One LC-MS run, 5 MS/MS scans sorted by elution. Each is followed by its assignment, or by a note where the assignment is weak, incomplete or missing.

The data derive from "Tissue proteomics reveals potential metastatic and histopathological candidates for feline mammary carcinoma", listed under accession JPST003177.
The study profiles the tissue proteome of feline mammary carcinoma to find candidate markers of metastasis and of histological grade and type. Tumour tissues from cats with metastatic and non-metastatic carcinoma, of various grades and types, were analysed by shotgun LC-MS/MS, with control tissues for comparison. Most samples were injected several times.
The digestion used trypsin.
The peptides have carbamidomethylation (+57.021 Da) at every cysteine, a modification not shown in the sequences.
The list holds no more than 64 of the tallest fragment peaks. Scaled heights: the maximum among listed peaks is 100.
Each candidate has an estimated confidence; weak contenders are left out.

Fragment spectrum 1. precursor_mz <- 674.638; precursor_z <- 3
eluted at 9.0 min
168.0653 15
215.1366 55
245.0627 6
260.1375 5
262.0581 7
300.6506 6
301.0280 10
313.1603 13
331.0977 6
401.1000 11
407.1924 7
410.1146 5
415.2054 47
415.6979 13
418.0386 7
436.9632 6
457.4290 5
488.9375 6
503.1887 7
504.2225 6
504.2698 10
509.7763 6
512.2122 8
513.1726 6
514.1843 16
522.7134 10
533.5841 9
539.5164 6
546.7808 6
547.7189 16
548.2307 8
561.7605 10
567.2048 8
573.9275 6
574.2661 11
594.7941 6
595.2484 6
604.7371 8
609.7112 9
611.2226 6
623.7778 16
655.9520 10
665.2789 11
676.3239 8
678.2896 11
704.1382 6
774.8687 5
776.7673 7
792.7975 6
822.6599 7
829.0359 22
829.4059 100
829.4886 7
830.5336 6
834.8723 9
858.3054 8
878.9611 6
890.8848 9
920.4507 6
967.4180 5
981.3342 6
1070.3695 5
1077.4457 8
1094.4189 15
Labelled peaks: y4 504.2698; y7 +PNN 829.4059; y7²⁺ 415.2054; b5 504.2225; b7 +SS 678.2896; y5-H2O²⁺ 300.6506; a2 215.1366
Assignment: EISSSSSSEEAVPNNTQQK
Estimated probability: 60%
Precursor neutral mass: 2020.892 Da

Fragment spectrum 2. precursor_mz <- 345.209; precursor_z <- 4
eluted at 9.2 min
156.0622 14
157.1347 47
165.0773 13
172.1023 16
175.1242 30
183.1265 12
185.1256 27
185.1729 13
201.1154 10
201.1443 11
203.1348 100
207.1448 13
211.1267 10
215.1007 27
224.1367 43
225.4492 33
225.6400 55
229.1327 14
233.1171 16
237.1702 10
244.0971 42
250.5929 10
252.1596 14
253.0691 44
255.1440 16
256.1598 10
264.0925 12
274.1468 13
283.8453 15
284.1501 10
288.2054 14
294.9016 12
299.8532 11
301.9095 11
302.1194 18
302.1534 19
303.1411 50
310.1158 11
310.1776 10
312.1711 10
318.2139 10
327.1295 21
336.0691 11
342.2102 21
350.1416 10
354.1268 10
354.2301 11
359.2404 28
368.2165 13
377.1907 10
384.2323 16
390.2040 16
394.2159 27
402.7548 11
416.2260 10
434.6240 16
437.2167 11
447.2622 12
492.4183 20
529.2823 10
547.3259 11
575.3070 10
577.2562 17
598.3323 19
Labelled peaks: y2 +LR 288.2054; y3²⁺ +I 201.1443; b4 447.2622
Assignment: YLGLLAMSKILR
Estimated probability: 90%
Bonds covered: 3 of 11
Precursor neutral mass: 1376.807 Da

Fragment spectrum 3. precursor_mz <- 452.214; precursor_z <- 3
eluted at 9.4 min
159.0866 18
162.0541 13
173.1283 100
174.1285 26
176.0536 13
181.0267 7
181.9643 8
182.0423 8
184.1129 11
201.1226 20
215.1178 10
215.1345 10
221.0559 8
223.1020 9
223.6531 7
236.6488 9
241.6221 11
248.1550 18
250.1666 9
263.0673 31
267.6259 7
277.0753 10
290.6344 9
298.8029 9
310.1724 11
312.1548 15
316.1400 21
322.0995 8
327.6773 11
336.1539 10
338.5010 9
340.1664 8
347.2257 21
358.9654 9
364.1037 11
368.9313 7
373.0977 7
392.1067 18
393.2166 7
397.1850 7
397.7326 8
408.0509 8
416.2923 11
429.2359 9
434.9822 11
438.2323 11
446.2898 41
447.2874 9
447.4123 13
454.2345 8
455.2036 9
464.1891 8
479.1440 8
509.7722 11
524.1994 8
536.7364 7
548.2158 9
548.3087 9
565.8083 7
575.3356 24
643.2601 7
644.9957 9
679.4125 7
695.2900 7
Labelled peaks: y2 +TK 248.1550; y3 +V 347.2257; y4 +V 446.2898; y4²⁺ 223.6531; y5 +E 575.3356; b2 +TV 201.1226; y4-NH3²⁺ 215.1345; a2 173.1283; DM[Oxidation]E internal 392.1067; DM[Oxidation]ES internal 479.1440
Assignment: TVDM[Oxidation]ESTEVVTK
Estimated probability: 90%
Bonds covered: 5 of 11
Precursor neutral mass: 1353.620 Da

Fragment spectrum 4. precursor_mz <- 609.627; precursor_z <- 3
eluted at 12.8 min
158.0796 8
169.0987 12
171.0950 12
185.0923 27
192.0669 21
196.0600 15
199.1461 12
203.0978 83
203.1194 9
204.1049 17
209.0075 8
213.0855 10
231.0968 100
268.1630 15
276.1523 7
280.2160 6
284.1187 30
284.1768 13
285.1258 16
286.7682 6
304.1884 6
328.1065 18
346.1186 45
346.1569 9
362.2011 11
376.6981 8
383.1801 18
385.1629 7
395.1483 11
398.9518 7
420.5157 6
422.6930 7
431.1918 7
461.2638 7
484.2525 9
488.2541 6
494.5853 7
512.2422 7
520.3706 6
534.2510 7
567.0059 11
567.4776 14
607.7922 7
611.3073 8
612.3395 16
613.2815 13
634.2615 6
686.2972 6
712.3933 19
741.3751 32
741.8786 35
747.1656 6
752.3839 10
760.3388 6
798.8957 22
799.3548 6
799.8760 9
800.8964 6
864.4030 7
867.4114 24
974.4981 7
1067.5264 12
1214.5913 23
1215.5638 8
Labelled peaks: y4 461.2638; y6 +YQ 752.3839; y6²⁺ 376.6981; y7 +D 867.4114; y9 +TV 1067.5264; y10 +F 1214.5913; y10²⁺ 607.7922; y13²⁺ +PAV 741.3751; y13³⁺ 494.5853; y14²⁺ +D 798.8957; b2 +TE 231.0968; b3 +D 346.1186; b6 +PAV 613.2815; b7 +F 760.3388; b2-H2O 213.0855; b3-H2O 328.1065; a2 203.0978; PAV internal 268.1630; DPA internal 284.1187; y13²⁺ 13C 741.8786
Assignment: TEDPAVFTVDYQGEKK
Estimated probability: 90%
Bonds covered: 7 of 15
Precursor neutral mass: 1825.859 Da

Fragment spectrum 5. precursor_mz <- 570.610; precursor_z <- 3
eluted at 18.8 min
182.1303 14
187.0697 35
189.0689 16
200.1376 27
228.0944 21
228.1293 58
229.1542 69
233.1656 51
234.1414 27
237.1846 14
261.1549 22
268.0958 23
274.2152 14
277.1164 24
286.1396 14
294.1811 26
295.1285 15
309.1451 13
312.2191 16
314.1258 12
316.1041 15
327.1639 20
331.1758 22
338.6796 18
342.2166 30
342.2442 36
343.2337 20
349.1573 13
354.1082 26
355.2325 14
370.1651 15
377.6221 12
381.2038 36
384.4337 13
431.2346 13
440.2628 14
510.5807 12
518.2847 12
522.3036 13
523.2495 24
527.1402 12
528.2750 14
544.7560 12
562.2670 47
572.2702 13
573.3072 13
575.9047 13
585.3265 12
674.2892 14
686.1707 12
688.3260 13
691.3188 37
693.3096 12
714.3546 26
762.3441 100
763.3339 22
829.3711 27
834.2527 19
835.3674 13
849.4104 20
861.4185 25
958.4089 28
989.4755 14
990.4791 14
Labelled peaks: y4 562.2670; y5 +E 691.3188; y6 +A 762.3441; y7 +V 861.4185; y8 +Q 989.4755; b2 +LF 261.1549; b4 +FD 523.2495; b7 +PTQ 849.4104; y5-NH3 674.2892; a2 233.1656; PTQ internal 327.1639; y8 13C 990.4791
Assignment: LFFDPTQVAEQCRV
Estimated probability: 99%
Bonds covered: 7 of 13
Precursor neutral mass: 1708.808 Da